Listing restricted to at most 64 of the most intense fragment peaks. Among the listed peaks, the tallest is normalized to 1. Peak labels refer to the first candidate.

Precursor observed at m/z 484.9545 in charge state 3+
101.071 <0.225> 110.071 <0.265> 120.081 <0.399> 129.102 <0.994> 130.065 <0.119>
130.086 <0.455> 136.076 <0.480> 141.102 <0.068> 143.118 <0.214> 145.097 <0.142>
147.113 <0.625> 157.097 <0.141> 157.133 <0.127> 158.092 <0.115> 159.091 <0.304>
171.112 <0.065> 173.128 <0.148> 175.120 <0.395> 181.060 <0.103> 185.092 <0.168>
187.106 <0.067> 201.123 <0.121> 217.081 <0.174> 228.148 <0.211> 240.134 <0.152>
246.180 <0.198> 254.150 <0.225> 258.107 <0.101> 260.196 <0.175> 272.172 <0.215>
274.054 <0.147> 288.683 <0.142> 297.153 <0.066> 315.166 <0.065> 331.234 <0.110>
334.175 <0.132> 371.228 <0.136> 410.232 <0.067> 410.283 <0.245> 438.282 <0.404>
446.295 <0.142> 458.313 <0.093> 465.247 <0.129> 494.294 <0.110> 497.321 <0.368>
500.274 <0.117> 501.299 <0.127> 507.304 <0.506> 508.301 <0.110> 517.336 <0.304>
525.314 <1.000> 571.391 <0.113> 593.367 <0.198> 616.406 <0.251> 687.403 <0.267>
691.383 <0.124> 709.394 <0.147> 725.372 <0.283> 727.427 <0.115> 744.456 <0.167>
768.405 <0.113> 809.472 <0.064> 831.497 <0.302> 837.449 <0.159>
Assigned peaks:
101.071: imm Q
129.102: y1-H2O
130.086: y1-NH3
147.113: y1
228.148: b2
246.180: y2
297.153: internal SQV-H2O
315.166: internal SQV
371.228: internal VASL
410.232: b8-H2O^2+
438.282: b4
446.295: y4
497.321: a5
507.304: b5-H2O
508.301: y10^2+
517.336: y5
525.314: b5
616.406: y6
691.383: b7-H2O
709.394: b7
727.427: y7-NH3
744.456: y7
831.497: y8
837.449: b8
Best match: RAPLSPSQVASLVK - 99%
Modifications: none | Elemental formula: C64H113N19O19 | Explained intensity: 51% | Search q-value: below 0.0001 | Precursor neutral mass: 1451.842 Da | Stretches of unproven order: R1-A2, P3-L4, S11-L12

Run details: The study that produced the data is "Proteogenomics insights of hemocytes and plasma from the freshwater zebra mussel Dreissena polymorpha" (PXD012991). Material from Dreissena polymorpha was analysed. Proteins were cut into peptides with trypsin. The measurements were made on Q Exactive.